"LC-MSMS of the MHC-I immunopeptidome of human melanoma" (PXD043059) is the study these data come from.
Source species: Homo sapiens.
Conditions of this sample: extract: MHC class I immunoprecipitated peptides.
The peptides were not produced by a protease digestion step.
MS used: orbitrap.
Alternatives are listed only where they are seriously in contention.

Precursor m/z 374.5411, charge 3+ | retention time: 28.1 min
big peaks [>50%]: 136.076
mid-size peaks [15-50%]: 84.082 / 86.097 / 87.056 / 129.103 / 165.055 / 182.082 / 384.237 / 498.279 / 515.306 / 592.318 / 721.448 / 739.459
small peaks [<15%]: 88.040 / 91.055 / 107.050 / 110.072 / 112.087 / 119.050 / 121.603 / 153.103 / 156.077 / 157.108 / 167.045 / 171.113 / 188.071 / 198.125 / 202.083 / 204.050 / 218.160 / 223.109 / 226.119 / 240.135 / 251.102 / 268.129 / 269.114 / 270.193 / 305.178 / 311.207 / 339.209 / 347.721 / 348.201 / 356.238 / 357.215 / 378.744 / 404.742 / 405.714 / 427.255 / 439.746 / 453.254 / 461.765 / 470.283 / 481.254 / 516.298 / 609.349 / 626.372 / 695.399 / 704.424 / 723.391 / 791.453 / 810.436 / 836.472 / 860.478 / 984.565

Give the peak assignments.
{"182.082": "y1", "269.114": "y2", "270.193": "b2", "384.237": "b3", "498.279": "b4", "626.372": "b5", "739.459": "b6", "427.255": "b7^2", "251.102": "y2-H2O", "481.254": "b4-NH3", "609.349": "b5-NH3", "305.178": "b5-NH3^2", "721.448": "b6-H2O", "836.472": "b7-NH3", "461.765": "b8-H2O^2", "356.238": "a3", "470.283": "a4", "202.083": "int. NS", "84.082": "imm K-NH3", "86.097": "imm L/I", "87.056": "imm N", "112.087": "imm R-NH3", "136.076": "imm Y"}

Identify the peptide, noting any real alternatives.
RLNNKINSY
Posterior probability: 0.99

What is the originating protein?
Midasin (MDN1, Q9NU22), residues 2183 to 2191.